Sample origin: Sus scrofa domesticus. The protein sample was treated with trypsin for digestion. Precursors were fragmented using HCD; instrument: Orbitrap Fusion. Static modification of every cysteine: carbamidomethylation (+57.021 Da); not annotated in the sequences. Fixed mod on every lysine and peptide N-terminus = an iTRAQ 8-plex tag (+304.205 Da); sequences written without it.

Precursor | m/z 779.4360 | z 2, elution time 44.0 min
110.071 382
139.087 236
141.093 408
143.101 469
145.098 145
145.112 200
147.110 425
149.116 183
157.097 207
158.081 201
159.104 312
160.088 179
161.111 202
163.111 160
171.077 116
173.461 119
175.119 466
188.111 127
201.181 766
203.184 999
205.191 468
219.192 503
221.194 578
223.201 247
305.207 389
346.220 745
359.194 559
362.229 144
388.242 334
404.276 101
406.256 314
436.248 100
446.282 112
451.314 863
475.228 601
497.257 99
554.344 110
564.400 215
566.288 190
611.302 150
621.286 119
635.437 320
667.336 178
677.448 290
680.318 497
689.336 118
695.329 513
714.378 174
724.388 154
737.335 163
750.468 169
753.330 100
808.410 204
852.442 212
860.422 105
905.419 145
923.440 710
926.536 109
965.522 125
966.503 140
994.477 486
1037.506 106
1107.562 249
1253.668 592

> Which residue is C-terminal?
K = lysine.

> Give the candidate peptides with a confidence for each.
TCEIDALK (high, 99%)

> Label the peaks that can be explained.
406.256  b1
451.314  y1
564.400  y2
566.288  b2
635.437  y3
667.336  a3
695.329  b3
750.468  y4
808.410  b4
905.419  b5-H2O
923.440  b5
994.477  b6
1107.562  b7

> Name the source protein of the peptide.
Desmin (DES, P02540), residues 333 to 340; it is shared, with other genes numbering 1.

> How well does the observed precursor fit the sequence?
Error in ppm: -7.6 (calculated m/z 779.4420).